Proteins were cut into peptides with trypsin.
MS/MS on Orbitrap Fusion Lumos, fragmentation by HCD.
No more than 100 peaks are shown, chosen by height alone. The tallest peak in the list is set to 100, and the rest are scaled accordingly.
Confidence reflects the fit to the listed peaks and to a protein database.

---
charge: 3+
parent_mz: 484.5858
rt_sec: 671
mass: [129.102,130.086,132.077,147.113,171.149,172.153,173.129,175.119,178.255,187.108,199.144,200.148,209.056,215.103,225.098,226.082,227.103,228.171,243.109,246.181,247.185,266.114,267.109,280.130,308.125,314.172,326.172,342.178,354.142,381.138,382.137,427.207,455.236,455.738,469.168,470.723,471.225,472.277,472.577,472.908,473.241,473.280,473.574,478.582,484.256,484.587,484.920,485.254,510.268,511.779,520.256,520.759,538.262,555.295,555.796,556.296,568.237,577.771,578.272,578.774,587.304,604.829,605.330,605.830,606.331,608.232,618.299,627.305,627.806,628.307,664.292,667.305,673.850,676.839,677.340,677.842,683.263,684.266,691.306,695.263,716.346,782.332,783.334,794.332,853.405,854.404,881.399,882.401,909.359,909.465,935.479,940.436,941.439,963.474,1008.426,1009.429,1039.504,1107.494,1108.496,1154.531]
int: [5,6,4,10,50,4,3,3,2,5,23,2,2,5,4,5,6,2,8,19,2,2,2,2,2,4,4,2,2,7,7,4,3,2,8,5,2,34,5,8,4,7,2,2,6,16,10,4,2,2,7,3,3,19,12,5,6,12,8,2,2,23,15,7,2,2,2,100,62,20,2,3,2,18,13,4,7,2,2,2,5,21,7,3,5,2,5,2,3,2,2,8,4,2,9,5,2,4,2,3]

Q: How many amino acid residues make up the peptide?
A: A total of 13 residues.

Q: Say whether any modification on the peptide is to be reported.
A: No.

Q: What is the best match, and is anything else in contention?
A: VVVDVSHEDPEVK (confidence 99%)

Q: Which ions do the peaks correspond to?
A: 129.102 (y1-H2O), 130.086 (y1-NH3), 147.113 (y1), 171.149 (a2), 172.153 (a2 isotope), 187.108 (int VS), 199.144 (b2), 200.148 (b2 isotope), 215.103 (int VD), 225.098 (int SH), 227.103 (int PE), 228.171 (y2-H2O), 246.181 (y2), 247.185 (y2 isotope), 267.109 (int HE), 314.172 (int VVD), 326.172 (int PEV), 354.142 (int SHE), 382.137 (int HED), 427.207 (y7++), 469.168 (int SHED), 470.723 (y8++), 471.225 (y8++ isotope), 472.277 (y4), 478.582 (prec-H2O+++), 484.587 (prec+++), 484.920 (prec+++ isotope), 485.254 (prec+++ 2nd isotope), 520.256 (y9++), 520.759 (y9++ isotope), 577.771 (y10++), 578.272 (y10++ isotope), 578.774 (y10++ 2nd isotope), 587.304 (y5), 618.299 (y11-H2O++), 627.305 (y11++), 627.806 (y11++ isotope), 628.307 (y11++ 2nd isotope), 676.839 (y12++), 677.340 (y12++ isotope), 677.842 (y12++ 2nd isotope), 716.346 (y6), 853.405 (y7), 854.404 (y7 isotope), 940.436 (y8), 941.439 (y8 isotope), 1039.504 (y9), 1154.531 (y10)